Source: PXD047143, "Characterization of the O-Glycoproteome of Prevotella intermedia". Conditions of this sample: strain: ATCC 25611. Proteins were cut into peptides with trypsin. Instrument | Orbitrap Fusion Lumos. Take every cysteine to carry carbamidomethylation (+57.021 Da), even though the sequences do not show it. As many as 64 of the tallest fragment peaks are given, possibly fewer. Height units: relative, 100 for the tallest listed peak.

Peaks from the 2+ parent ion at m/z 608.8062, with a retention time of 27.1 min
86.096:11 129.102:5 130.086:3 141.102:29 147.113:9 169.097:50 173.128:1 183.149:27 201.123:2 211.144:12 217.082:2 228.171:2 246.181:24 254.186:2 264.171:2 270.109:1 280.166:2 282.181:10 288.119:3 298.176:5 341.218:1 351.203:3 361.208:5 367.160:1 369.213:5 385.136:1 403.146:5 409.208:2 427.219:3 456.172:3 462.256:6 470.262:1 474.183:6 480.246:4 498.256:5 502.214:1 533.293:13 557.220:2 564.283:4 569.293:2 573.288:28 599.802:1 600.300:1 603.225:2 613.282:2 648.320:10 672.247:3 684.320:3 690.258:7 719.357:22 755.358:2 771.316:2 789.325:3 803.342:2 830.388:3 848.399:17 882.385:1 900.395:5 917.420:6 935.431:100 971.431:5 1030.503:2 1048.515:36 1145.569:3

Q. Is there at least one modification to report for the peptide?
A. No, none to report.

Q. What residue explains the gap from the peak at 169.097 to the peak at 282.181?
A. Spacing 113.084 -> leucine or isoleucine (L/I), residue mass 113.084.

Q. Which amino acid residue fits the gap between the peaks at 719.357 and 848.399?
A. Observed 129.042, residue mass 129.043, matched to glutamate (E).

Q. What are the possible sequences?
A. APISEADATDVK
Probability correct: 99%

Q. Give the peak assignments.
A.
86.096,L/I immonium
129.102,y1-H2O
130.086,y1-NH3
141.102,a2
147.113,y1
169.097,b2
173.128,IS-CO internal
183.149,PI-CO internal
201.123,IS internal
211.144,PI internal
217.082,SE internal
228.171,y2-H2O
246.181,y2
254.186,a3
264.171,b3-H2O
270.109,SEA-H2O internal
280.166,PIS-H2O internal
282.181,b3
288.119,SEA internal
298.176,PIS internal
341.218,a4
351.203,b4-H2O
361.208,y3
369.213,b4
403.146,SEAD internal
427.219,PISE internal
462.256,y4
470.262,a5
480.246,b5-H2O
498.256,b5
533.293,y5
564.283,y11-H2O^2+
569.293,b6
573.288,y11^2+
599.802,precursor-H2O^2+
600.300,precursor-H2O^2+ 13C
613.282,PISEAD internal
648.320,y6
684.320,b7
719.357,y7
755.358,b8
830.388,y8-H2O
848.399,y8
917.420,y9-H2O
935.431,y9
971.431,b10
1030.503,y10-H2O
1048.515,y10
1145.569,y11